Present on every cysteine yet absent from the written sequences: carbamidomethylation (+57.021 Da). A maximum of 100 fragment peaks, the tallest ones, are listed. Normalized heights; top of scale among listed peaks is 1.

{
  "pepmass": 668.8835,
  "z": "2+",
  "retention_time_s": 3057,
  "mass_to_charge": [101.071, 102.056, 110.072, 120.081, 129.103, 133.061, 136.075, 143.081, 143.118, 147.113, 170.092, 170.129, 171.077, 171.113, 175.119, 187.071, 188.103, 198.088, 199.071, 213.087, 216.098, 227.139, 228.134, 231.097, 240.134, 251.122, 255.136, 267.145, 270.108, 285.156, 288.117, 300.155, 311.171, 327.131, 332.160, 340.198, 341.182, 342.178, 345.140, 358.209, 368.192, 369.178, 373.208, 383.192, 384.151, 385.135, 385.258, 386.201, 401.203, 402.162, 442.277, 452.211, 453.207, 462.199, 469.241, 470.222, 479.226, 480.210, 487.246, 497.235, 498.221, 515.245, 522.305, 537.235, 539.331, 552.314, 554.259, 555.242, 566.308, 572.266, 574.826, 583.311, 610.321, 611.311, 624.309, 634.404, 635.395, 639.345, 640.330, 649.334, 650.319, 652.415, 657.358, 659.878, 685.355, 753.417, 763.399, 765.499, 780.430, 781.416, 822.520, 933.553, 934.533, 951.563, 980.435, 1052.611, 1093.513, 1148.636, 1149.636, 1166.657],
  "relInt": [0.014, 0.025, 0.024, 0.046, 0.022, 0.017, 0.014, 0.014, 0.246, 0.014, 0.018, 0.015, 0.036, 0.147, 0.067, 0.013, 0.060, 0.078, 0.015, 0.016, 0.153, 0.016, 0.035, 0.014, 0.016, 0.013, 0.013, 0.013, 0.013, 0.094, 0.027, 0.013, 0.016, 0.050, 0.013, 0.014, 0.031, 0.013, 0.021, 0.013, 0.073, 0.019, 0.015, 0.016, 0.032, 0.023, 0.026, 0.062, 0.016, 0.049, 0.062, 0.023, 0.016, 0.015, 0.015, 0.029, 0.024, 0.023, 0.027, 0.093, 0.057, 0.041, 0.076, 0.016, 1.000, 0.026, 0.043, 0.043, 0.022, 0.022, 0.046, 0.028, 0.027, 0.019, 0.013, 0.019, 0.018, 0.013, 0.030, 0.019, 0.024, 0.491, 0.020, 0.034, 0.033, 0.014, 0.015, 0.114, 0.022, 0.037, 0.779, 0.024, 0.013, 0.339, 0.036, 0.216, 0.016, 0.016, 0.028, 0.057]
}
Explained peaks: imm E 102.056; a2 143.118; b2 171.113; y1 175.119; int(EG) 187.071; int(NT-28) 188.103; int(NT-18) 198.088; int(TE-18) 213.087; int(NT) 216.098; int(LN) 228.134; int(TE) 231.097; b3-18 267.145; int(TEG-18) 270.108; b3 285.156; int(TEG) 288.117; int(EGI) 300.155; int(NTE-18) 327.131; int(NTE) 345.140; a4 358.209; b4-18 368.192; b4-17 369.178; y3 385.258; b4 386.201; int(TEGI) 401.203; int(NTEG) 402.162; y4 442.277; a5 487.246; b5-18 497.235; b5-17 498.221; b5 515.245; y5-17 522.305; y5 539.331; b6-18 554.259; b6-17 555.242; b6 572.266; y11-18(2+) 574.826; y6 652.415; a7 657.358; precursor-18(2+) 659.878; b7 685.355; y7 765.499; b8-18 780.430; b8-17 781.416; y8 822.520; y9-18 933.553; y9 951.563; y10 1052.611; y11-18 1148.636; y11-17 1149.636; y11 1166.657
Putative peptide: GLNTEGILPGPLR 99%
Modifications: none
Theoretical neutral mass: 1335.7510 Da
Precursor mass error: +1.0 ppm
Share of listed intensity explained: 84%
Bond coverage: 10 of 12
Measured neutral mass: 1335.752 Da
Order taken from the database: G1-L2, P11-L12

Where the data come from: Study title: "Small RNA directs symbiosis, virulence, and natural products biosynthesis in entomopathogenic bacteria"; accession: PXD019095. The biological material was derived from Photorhabdus laumondii. For digestion, trypsin was used. Mass spectrometer: Q Exactive.